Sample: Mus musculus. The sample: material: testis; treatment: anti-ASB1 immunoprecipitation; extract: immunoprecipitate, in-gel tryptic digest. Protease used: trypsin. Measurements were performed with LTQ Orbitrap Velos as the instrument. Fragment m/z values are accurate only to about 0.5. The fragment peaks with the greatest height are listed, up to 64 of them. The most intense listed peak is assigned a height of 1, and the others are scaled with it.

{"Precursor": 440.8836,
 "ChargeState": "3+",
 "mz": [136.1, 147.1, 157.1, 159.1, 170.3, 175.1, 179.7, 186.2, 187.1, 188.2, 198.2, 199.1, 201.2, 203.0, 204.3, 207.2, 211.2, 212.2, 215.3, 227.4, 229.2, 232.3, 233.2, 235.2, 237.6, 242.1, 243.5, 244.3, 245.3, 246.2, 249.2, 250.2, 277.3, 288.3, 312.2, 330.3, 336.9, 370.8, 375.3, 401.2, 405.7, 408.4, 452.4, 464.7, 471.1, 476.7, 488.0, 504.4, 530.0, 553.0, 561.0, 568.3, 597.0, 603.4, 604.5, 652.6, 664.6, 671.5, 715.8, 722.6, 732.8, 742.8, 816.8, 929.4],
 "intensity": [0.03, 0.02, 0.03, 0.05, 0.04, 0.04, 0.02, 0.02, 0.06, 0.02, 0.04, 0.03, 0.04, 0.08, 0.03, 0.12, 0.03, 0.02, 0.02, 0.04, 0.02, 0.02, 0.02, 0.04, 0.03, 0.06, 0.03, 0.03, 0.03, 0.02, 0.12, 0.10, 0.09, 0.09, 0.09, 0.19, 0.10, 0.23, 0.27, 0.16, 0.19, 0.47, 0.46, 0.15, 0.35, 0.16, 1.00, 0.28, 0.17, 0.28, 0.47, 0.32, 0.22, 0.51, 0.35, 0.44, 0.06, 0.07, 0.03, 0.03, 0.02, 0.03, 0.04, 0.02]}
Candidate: QSMAYHDLLSR
Confidence: 99%
Lower-ranked matches: none in contention
Calculated monoisotopic mass: 1319.6292 Da
From protein: Cytoplasmic dynein 2 intermediate chain 1 (Dync2i1, Q8C761)
Position in protein: 139-149
Taxon: Mus musculus
Observed mass: 1319.629 Da
Residues whose order the peaks leave open: S2-M3, D7-L8, L9-S10
Labelled peaks: y(8)^2+ 488.0, y(5) 603.4, b(7)-18^2+ 408.4, y(7)^2+ 452.4, y(3) 375.3, y(6)^2+ 370.8, y(10)^2+ 597.0, b(3)-17 330.3, b(4)-17 401.2, b(8)-18^2+ 464.7, y(1) 175.1, b(2)-18 198.2, imm. Y 136.1, y(1)-18 157.1